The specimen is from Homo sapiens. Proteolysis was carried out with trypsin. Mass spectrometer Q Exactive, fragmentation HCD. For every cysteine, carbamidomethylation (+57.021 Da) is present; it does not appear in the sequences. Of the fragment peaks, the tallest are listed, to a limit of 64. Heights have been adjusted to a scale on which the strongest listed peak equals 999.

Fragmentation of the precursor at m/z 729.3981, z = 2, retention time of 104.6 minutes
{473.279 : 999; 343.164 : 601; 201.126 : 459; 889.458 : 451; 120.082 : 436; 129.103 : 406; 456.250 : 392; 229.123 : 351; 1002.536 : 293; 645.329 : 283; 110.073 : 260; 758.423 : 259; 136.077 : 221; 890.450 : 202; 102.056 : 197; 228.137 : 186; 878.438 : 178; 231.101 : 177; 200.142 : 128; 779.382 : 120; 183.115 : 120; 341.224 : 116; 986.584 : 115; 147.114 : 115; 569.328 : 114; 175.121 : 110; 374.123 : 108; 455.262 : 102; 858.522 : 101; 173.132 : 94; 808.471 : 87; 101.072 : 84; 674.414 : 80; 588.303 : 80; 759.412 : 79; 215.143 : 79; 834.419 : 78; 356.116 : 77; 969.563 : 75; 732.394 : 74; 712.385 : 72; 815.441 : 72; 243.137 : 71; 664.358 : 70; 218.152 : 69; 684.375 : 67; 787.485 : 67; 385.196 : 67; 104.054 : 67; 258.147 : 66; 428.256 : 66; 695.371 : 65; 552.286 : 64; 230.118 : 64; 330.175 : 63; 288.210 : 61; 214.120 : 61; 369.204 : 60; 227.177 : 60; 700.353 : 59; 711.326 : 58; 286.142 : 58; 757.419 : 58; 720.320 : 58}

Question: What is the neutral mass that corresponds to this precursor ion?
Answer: Applying (m/z − 1.00728) × 2 yields 1456.782 Da.

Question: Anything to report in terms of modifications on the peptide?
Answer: No, nothing to report.

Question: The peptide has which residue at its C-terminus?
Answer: The residue is lysine (K).

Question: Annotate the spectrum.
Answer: y1 147.11, y2 218.15, y5 473.28, y6 588.30, y7 645.33, y8 758.42, y9 889.46, y10 1002.54, b2 229.12, b3 343.16, b4 456.25, b5 569.33, y1-18 129.10, y2-18 200.14, y5-18 455.26, a2 201.13, a4 428.26, internal LL 227.18, internal IN 228.14, internal GTA 230.12, internal LGD 286.14, internal INL 341.22, immonium M 104.05

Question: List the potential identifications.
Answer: DINLLMLGDPGTAK, 99%

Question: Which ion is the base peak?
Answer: At m/z 473.279: y5, corresponding to the last 5 residues (PGTAK), charge 1+.

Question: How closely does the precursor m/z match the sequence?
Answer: That is an error of +15.1 ppm, since the calculated m/z is 729.3871.

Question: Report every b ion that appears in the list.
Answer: b2, b3, b4 and b5.